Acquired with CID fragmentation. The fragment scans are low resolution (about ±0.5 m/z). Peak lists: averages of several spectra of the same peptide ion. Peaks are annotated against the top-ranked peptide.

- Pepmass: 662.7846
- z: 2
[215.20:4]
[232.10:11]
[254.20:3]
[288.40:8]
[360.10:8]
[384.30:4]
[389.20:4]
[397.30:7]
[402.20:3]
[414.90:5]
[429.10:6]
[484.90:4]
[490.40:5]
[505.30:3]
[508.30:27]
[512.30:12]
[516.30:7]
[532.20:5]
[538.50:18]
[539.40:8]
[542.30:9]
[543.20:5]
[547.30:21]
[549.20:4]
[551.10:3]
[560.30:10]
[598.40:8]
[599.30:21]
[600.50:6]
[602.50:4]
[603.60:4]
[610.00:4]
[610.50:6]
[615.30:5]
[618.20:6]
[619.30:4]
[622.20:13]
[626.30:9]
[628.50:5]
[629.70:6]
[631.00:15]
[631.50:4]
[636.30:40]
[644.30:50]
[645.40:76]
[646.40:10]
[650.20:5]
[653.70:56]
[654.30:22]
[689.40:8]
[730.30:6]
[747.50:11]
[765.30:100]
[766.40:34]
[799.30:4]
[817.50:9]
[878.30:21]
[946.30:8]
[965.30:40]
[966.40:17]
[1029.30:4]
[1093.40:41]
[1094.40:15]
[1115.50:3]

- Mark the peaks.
  y4 (508.30) | y5 (636.30) | y6 (765.30) | y7 (878.30) | y8 (965.30) | y9++ (547.30) | b3 (360.10) | b5 (560.30) | b6 (689.40) | b7 (817.50) | b8 (946.30) | b4-H2O (429.10) | b5-H2O (542.30) | b7-H2O (799.30) | a5 (532.20) | b2 or y2 (232.10) | y9 or b9 (1093.40) | p-H2O++ (653.70) | y6 13C (766.40) | y8 13C (966.40)

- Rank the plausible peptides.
  * AC[Carbamidomethyl]QSIEQEM[Oxidation]GR - 99%

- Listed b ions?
  b3, b5, b6, b7 and b8.

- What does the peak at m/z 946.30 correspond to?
  m/z: 946.30 | Ion: b8 | Description: the first 8 residues (ACQSIEQE), charge 1+